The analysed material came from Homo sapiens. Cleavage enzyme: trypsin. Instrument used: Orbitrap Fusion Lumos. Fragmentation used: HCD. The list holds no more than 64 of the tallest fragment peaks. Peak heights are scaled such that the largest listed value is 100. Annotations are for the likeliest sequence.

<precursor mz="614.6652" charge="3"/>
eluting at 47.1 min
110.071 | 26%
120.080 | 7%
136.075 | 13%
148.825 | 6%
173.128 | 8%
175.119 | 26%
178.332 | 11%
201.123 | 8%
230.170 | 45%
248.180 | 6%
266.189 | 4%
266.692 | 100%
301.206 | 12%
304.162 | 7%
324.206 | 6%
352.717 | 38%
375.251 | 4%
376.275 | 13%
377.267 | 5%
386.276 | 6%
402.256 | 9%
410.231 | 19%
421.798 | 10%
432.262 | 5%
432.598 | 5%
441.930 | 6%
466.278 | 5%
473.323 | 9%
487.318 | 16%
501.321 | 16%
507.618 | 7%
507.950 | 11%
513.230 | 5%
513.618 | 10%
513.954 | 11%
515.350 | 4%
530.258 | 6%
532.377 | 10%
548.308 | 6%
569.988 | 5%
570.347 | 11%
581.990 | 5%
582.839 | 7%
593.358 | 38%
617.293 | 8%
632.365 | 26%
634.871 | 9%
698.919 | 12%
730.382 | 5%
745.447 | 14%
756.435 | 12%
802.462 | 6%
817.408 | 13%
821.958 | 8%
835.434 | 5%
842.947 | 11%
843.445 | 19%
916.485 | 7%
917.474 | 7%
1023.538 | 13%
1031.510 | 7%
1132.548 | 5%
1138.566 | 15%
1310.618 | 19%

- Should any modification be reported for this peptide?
  Yes, namely a TMT 6/10/11-plex tag on the N-terminus, deamidation on N10 and a TMT 6/10/11-plex tag on K11.

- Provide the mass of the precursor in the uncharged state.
  1840.974 Da, i.e. (m/z − 1.00728) × 3.

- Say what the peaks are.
  136.075 [Imm-Y], 173.128 [TV-CO internal], 175.119 [y1], 201.123 [TV internal], 230.170 [tag ion], 266.692 [y2²⁺], 301.206 [b1], 324.206 [y3²⁺], 352.717 [y4²⁺], 402.256 [b2], 410.231 [y5²⁺], 473.323 [a3], 501.321 [b3], 515.350 [y2-NH3], 532.377 [y2], 632.365 [b4], 745.447 [b5], 1023.538 [b7], 1138.566 [b8], 1310.618 [b10]

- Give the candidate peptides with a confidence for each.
  (tmt)-ATVMLYDDGN(deam)K(tmt)R (almost certain, 99%)

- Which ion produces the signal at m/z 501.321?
  It is b3 at m/z 501.321: the first 3 residues (ATV), charge 1+.